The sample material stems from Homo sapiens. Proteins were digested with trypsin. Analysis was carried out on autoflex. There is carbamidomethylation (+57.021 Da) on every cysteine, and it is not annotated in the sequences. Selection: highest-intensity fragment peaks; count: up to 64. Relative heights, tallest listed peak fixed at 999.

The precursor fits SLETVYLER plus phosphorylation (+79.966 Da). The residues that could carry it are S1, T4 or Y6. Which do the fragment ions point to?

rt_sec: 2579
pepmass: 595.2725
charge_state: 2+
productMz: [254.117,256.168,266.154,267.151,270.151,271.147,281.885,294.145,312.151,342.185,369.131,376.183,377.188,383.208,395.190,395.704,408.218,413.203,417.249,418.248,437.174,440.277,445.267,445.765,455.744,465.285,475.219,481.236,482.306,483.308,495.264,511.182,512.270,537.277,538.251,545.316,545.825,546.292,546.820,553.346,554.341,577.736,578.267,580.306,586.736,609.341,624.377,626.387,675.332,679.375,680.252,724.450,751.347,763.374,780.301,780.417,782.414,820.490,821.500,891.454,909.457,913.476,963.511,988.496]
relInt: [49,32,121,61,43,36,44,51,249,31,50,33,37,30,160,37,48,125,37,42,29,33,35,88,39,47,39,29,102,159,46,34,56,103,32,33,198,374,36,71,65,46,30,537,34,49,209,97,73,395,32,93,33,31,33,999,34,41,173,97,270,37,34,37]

Assigned site S1: S(+79.97)LETVYLER. Ion evidence (y6 at 780.417 and y7 at 909.457) fits S1, not T4. On the basis of y4 at 580.306, y5 at 679.375 and y6 at 780.417, the site that fits is S1, not Y6.

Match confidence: confident, 99%
Interpreted peaks:
y3 417.249
y4 580.306
y5 679.375
y6 780.417
y7 909.457
b4 511.182
y7-H2O 891.454
b3-H3PO4 312.151
b4-H3PO4 413.203
b5-H3PO4 512.270
b6-H3PO4 675.332
parent-H3PO4^2 546.292